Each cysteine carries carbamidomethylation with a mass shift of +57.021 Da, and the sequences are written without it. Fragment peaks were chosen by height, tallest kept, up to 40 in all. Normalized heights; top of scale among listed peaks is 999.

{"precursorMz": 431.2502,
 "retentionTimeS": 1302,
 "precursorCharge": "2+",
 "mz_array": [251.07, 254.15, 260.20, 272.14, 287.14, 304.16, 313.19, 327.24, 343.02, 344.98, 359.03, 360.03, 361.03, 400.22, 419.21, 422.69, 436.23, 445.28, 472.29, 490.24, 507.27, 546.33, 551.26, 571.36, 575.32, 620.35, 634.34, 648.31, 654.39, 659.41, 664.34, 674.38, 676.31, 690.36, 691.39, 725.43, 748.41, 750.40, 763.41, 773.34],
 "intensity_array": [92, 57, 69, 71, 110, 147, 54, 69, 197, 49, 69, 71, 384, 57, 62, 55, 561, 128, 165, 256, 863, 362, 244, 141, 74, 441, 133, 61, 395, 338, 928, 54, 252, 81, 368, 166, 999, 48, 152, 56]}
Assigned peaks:
436.23 y3+ +FNR
507.27 y4+ +A
620.35 y5+ +L
691.39 y6+ +A
748.41 y7+ +G
272.14 y2-NH3+
419.21 y3-NH3+
490.24 y4-NH3+
313.19 internal GALA
Possible sequences:
1. LGALAFNR (high, 99%)
Monoisotopic mass: 860.4868 Da
Precursor error: -1.1 ppm
Explained intensity: 41%
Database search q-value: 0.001
Protein match: WD domain G-beta repeat protein (MXAN_1658, Q1DBR3)
Position in protein: 343-350
Order taken from the database: F6-R8

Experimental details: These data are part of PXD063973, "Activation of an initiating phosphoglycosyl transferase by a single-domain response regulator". In terms of species, the sample is from Myxococcus xanthus DK 1622. Sample details: strain: DK1622 background; material: cells. The peptides result from digestion with trypsin. The spectra come from Orbitrap Exploris 480, and fragmentation was by HCD.